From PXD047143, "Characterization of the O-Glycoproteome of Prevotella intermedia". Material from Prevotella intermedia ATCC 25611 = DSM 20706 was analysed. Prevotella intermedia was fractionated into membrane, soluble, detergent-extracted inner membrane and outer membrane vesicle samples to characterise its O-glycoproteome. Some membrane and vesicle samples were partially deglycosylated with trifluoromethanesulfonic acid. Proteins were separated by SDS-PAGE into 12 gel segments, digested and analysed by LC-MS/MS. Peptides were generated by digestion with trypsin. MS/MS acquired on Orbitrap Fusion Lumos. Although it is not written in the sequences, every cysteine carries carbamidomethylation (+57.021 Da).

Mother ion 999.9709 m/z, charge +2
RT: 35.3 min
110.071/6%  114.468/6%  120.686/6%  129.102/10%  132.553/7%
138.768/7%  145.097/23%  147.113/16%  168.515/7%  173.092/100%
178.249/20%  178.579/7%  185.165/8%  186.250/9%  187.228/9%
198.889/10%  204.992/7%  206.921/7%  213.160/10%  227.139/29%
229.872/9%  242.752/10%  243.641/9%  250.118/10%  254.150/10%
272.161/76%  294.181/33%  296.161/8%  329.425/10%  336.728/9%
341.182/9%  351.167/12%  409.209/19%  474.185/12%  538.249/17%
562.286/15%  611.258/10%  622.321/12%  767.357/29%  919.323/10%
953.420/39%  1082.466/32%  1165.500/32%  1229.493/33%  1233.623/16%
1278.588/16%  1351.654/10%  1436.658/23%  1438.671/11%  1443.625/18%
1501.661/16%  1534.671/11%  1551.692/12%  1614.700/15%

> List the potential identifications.
TAVLNGTIM(+15.99)EGETQEDFK
Conf.: near certain

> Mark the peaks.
[(129.102, "y1-H2O"), (145.097, "a2"), (147.113, "y1"), (173.092, "b2"), (185.165, "int VL-CO"), (213.160, "int VL"), (254.150, "b3-H2O"), (272.161, "b3"), (294.181, "y2"), (409.209, "y3"), (474.185, "int TQED"), (538.249, "y4"), (767.357, "y6"), (953.420, "y8"), (1082.466, "y9"), (1165.500, "y10-CH4SO"), (1229.493, "y10"), (1278.588, "y11-CH4SO"), (1436.658, "y13-CH4SO"), (1443.625, "y12"), (1614.700, "y14")]

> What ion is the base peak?
The ion at m/z 173.092 is b2, corresponding to the first 2 residues (TA), charge 1+.

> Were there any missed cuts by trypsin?
None.

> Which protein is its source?
Lipocalin-like domain-containing protein (CLI71_10665, A0A2A6EDI5), residues 158 to 175 (shared; other genes: 2).